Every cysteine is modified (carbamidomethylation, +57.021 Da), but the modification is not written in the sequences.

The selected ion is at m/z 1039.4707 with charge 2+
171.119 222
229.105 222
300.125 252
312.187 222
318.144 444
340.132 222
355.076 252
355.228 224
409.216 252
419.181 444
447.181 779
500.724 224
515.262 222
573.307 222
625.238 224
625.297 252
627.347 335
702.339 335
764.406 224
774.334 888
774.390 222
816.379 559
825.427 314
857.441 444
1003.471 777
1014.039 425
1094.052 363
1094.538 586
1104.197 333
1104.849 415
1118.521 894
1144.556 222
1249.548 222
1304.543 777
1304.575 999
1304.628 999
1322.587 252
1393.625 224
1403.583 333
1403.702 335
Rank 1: GPYEPMVWDSDVEAQAQR
Match confidence: fairly confident, 90%
Matched intensity: 37%; Bonds covered: 7 of 17; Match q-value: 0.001; Neutral mass: 2076.927 Da; Residues whose order the peaks leave open: G1-Y3, P5-V7, S10-V12, A14-R18
Fragment assignments:
m/z 1304.575: y11
m/z 1118.521: y10
m/z 774.334: b7
m/z 447.181: b4
m/z 1003.471: y9
m/z 816.379: y14²⁺
m/z 318.144: b3
m/z 702.339: y6
m/z 573.307: y5

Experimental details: Organism of origin: Opisthorchis viverrini. Conditions of this sample: material: extracellular vesicles pelleting at 15,000 g (microvesicles); extract: EV cargo (luminal) proteins. Proteins were cut into peptides with trypsin. Spectra from TripleTOF 6600.